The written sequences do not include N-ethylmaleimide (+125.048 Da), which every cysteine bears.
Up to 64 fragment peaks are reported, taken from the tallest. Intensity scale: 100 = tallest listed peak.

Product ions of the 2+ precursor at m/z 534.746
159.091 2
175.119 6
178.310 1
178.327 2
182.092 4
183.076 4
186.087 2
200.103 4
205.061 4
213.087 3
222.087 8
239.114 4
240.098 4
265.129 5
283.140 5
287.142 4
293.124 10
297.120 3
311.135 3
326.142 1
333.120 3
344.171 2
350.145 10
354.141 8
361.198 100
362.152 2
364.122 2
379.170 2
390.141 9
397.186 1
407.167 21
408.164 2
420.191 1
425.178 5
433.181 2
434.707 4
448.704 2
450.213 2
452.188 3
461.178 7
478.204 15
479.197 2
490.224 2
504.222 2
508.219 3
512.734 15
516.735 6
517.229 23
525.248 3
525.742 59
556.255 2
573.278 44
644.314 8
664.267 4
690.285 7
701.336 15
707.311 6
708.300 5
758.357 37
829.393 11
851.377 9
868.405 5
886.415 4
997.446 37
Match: AQ[Ammonia-loss]GAGGAPDWR, probability 70%
Interpreted peaks: imm W 159.091, y1 175.119, b2 183.076, internal GAG 186.087, internal PD 213.087, b3-H2O 222.087, b3 240.098, a4 283.140, b4-H2O 293.124, internal Q[Ammonia-loss]GAG 297.120, b4 311.135, y2-NH3 344.171, b5-H2O 350.145, y2 361.198, b6-H2O 407.167, b6 425.178, y9-H2O^2+ 434.707, b7-H2O 478.204, y10-H2O^2+ 490.224, prec-H2O^2+ 525.742, y4-NH3 556.255, y4 573.278, y5 644.314, b9-H2O 690.285, y6 701.336, b9 708.300, y7 758.357, y8 829.393, y9-H2O 868.405, y9 886.415, y10 997.446

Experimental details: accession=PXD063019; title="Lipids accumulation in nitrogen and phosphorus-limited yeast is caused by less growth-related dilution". Species listed for the study: Yarrowia lipolytica and Rhodotorula toruloides. Recorded for this sample: strain: IFO0880; material: cells; method: label-free data-dependent acquisition, Orbitrap Fusion Lumos. Digestion: trypsin. Precursor fragmentation: HCD.